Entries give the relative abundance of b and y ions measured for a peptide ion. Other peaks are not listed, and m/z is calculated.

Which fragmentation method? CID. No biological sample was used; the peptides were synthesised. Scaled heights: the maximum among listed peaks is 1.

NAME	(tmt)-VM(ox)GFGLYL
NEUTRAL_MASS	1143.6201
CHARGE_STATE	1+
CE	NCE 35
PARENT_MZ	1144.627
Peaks
329.239  0.04 <b1>
476.274  0.08 <b2>
533.295  0.04 <b3>
669.361  0.02 <y6>
680.364  0.15 <b4>
737.385  0.19 <b5>
816.396  0.07 <y7>
850.469  0.69 <b6>
1013.533  1.00 <b7>

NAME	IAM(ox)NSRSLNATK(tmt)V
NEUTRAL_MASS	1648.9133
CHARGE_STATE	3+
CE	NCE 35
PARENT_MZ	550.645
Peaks
345.174  0.08 <b6^2>
381.240  0.04 <y5^2>
388.690  0.08 <b7^2>
445.232  0.15 <b8^2>
446.207  0.04 <b4>
475.344  0.35 <y2>
481.298  0.12 <y7^2>
502.253  0.54 <b9^2>
533.239  1.00 <b5>
537.772  0.23 <b10^2>
576.392  0.35 <y3>
588.296  0.15 <b11^2>
602.864  0.12 <y9^2>
647.429  0.19 <y4>
659.886  0.27 <y10^2>
689.340  0.08 <b6>
733.403  0.50 <y11^2>
761.472  0.19 <y5>
766.924  0.04 <b12^2>
768.922  0.15 <y12^2>
776.372  0.04 <b7>
889.456  0.08 <b8>
961.588  0.04 <y7>

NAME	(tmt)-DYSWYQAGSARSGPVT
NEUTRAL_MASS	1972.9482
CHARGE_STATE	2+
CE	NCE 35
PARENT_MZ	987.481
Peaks
316.187  0.01 <y3>
345.197  0.58 <b1>
373.208  0.01 <y4>
416.220  0.02 <y9^2>
508.260  0.10 <b2>
515.767  0.01 <y11^2>
595.292  0.14 <b3>
597.299  0.01 <y12^2>
616.341  0.03 <y6>
687.378  0.07 <y7>
733.855  0.02 <y14^2>
757.865  0.17 <b11^2>
774.410  0.06 <y8>
781.372  0.17 <b4>
801.381  0.13 <b12^2>
815.386  0.06 <y15^2>
829.892  0.12 <b13^2>
831.432  0.20 <y9>
878.418  0.23 <b14^2>
902.469  0.24 <y10>
927.952  1.00 <b15^2>
944.435  0.22 <b5>
1030.528  0.14 <y11>
1072.494  0.24 <b6>
1143.531  0.17 <b7>
1193.591  0.28 <y12>
1200.552  0.06 <b8>
1287.584  0.05 <b9>
1358.621  0.03 <b10>
1379.670  0.12 <y13>
1466.702  0.13 <y14>
1514.723  0.01 <b11>
1629.766  0.97 <y15>
1658.776  0.01 <b13>
1755.829  0.02 <b14>

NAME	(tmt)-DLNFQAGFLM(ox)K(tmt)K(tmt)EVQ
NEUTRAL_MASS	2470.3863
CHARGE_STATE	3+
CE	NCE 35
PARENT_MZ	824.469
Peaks
918.488  1.00 <b6>
975.510  1.00 <b7>
1089.703  1.00 <y5>

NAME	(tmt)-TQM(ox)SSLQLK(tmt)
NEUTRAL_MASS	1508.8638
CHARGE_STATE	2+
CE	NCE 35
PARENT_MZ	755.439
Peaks
331.218  0.35 <b1>
376.276  1.00 <y1>
459.276  0.42 <b2>
489.360  0.69 <y2>
606.312  0.14 <b3>
617.418  0.55 <y3>
693.344  0.13 <b4>
730.502  0.27 <y4>
780.376  0.15 <b5>
817.534  0.48 <y5>
893.460  0.23 <b6>
904.567  0.66 <y6>
1021.519  0.42 <b7>
1051.602  0.15 <y7>
1134.603  0.43 <b8>
1179.661  0.15 <y8>

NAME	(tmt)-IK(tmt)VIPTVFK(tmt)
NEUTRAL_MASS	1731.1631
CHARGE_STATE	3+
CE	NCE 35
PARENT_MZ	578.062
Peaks
343.254  0.03 <b1>
350.760  0.08 <b2^2>
376.276  0.15 <y1>
400.294  0.43 <b3^2>
410.760  0.03 <y5^2>
456.836  1.00 <b4^2>
505.362  0.03 <b5^2>
523.344  0.11 <y2>
555.886  0.09 <b6^2>
605.420  0.04 <b7^2>
622.413  0.05 <y3>
678.955  0.03 <b8^2>
695.465  0.03 <y8^2>
700.512  0.01 <b2>
723.460  0.03 <y4>
799.581  0.02 <b3>
820.513  0.48 <y5>
912.665  0.04 <b4>
933.597  0.02 <y6>

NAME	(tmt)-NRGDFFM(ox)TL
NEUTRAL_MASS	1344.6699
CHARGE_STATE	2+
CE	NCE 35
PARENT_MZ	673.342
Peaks
336.685  0.50 <b4^2>
500.314  0.25 <b2>
557.336  1.00 <b3>
607.795  0.75 <b8^2>